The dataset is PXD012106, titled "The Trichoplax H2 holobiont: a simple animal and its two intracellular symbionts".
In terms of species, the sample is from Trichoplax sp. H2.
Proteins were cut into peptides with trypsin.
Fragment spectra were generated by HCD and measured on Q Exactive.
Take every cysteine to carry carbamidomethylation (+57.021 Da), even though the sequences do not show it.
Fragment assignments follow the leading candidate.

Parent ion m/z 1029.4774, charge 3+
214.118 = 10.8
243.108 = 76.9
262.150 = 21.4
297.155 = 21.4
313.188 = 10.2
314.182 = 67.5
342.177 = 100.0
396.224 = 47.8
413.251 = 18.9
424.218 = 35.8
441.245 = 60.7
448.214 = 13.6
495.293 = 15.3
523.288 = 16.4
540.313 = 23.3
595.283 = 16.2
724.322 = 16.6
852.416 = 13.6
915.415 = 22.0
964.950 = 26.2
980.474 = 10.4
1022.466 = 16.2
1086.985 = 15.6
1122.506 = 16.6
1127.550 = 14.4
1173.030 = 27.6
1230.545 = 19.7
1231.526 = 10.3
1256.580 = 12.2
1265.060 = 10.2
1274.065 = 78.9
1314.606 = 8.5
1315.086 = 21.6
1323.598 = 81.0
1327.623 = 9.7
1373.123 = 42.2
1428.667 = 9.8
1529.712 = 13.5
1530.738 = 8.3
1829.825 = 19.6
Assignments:
ion	m/z
b4	342.177
y24 2+	1323.598
y23 2+	1274.065
b3	243.108
a4	314.182
b5	441.245
y25 2+	1373.123
b5-NH3	424.218
y21 2+	1173.030
y17 2+	964.950
b6	540.313
y16 2+	915.415
y24-NH3 2+	1315.086
y2	262.150
y22 2+	1230.545
y16	1829.825
a5	413.251
y20 2+	1122.506
y6	724.322
b6-NH3	523.288
y5	595.283
y18 2+	1022.466
y19 2+	1086.985
y9	1127.550
y7	852.416
y4	448.214
y13	1529.712
y10	1256.580
int. NV	214.118
y8	980.474
int. NVV	313.188
y23-H2O 2+	1265.060
b15	1428.667
y11	1327.623
b14	1314.606
Top candidate: GANVVVSDTAEDVGNETTAEFQKEFGESR
Posterior probability: 99%
Modifications: none
Chemical formula: C129H200N36O52
Monoisotopic mass: 3085.4112 Da
Precursor error: -0.3 ppm
Share of listed intensity explained: 90%
Bond coverage: 23 of 28
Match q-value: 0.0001
Protein match: 15-hydroxyprostaglandin dehydrogenase [NAD(+)] (TRIADDRAFT_37607, B3RVY5)
Position in protein: 31-59
Measured neutral mass: 3085.410 Da
Residues whose order the peaks leave open: G1-N3, G26-E27, S28-R29